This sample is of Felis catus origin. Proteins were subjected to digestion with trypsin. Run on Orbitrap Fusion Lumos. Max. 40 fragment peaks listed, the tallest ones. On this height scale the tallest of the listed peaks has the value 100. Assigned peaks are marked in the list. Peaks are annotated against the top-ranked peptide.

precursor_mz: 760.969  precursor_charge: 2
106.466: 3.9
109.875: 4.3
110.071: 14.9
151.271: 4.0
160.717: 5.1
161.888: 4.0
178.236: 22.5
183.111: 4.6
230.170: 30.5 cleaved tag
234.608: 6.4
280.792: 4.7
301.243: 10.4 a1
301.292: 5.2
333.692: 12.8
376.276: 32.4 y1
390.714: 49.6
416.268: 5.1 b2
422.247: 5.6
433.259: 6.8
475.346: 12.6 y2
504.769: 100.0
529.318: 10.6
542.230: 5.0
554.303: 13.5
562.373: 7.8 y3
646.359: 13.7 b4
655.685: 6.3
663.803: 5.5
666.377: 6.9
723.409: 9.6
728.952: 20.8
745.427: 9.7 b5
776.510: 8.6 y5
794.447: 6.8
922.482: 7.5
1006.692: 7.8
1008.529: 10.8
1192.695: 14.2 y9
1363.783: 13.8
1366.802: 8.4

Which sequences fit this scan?
(tmt)-VSTEVTLSVK(tmt) (high, 99%)

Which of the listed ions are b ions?
b2, b4 and b5.